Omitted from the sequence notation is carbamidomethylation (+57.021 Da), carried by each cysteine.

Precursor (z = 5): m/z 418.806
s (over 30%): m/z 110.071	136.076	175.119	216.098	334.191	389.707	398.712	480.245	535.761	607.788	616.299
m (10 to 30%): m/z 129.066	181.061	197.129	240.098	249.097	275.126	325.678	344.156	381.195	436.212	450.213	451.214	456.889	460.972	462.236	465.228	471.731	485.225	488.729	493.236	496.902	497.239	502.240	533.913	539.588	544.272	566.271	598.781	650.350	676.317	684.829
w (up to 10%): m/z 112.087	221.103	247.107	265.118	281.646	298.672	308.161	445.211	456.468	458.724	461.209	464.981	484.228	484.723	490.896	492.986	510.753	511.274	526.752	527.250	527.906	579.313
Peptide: SQQLQHHGSQYEAQHRR, secure, 99%
Chemical formula: C86H132N34O28
Calculated mass: 2088.9950 Da
Backbone bonds with an ion: 11 of 16
Measured neutral mass: 2088.994 Da
Peak assignments: H immonium 110.071, R-NH3 immonium 112.087, Y immonium 136.076, y1 175.119, b2 216.098, int. HH 275.126, y4²⁺ 298.672, y5-NH3²⁺ 325.678, y5²⁺ 334.191, b3 344.156, y6-H2O²⁺ 389.707, y6²⁺ 398.712, b8-NH3²⁺ 450.213, y11³⁺ 456.889, b8²⁺ 458.724, y7-NH3²⁺ 471.731, y7²⁺ 480.245, b9-H2O²⁺ 493.236, b9²⁺ 502.240, y8-NH3²⁺ 535.761, y8²⁺ 544.272, b10²⁺ 566.271, y4-NH3 579.313, y10-NH3²⁺ 607.788, y10²⁺ 616.299, y5-NH3 650.350, y11-NH3²⁺ 676.317, y11²⁺ 684.829

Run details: Sample details: run type: standard. Fragmentation type: HCD. Origin: chemical peptide synthesis.